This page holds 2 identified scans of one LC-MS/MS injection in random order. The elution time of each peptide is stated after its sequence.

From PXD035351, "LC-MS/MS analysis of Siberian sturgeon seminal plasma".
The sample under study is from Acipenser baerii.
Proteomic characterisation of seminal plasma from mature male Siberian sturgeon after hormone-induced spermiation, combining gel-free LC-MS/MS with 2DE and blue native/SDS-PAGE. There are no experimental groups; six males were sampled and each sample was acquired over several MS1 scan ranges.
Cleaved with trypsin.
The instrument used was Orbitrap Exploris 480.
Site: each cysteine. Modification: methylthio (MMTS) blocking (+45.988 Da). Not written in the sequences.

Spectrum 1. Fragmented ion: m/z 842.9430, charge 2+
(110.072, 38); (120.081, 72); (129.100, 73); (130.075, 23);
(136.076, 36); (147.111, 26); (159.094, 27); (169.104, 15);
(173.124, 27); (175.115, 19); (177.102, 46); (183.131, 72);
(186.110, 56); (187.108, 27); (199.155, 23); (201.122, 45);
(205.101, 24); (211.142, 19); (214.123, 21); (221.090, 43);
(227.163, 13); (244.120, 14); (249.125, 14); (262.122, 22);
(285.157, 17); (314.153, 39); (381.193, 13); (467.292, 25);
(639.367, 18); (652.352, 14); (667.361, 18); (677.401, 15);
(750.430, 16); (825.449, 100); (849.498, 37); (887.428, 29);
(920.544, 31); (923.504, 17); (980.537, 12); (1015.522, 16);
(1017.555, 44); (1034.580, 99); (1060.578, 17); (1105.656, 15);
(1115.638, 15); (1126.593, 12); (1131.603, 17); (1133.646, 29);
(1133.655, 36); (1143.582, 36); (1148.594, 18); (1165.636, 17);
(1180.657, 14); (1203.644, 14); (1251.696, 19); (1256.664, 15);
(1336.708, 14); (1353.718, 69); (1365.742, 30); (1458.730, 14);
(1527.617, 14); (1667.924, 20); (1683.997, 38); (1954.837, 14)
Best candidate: VTMPIGAKPWVANVSD, confident
Explained peaks: 887.428 y8; 1015.522 y9; 1143.582 y11; 1256.664 y12; 1353.718 y13; 201.122 b2; 1180.657 b11; 1251.696 b12; 1365.742 b13; 314.153 b3-H2O; 652.352 b7-H2O; 159.094 immonium W
RT (min): 51.2

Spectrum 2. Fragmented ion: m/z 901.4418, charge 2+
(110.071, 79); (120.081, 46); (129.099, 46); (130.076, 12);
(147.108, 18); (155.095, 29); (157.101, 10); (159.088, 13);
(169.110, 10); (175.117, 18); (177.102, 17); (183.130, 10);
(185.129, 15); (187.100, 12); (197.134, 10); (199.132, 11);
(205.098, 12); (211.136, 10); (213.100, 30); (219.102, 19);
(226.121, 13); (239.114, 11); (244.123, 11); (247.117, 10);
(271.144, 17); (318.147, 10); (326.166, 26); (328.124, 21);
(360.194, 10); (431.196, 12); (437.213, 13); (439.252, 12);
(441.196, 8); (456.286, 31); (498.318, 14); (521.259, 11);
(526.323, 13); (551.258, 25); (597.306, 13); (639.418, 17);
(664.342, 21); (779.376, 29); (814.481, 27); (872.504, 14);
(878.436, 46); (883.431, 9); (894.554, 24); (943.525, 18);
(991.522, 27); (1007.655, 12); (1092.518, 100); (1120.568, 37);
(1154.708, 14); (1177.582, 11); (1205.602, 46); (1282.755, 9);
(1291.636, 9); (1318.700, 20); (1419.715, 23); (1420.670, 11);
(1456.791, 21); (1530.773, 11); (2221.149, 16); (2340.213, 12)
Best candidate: GVDPDLICEGSTIPIAR, confident
Explained peaks: 175.117 y1; 456.286 y4; 814.481 y8; 943.525 y9; 1092.518 y10; 1205.602 y11; 1318.700 y12; 1530.773 y14; 439.252 int. PDLI; 441.196 int. DPDL
RT (min): 66.9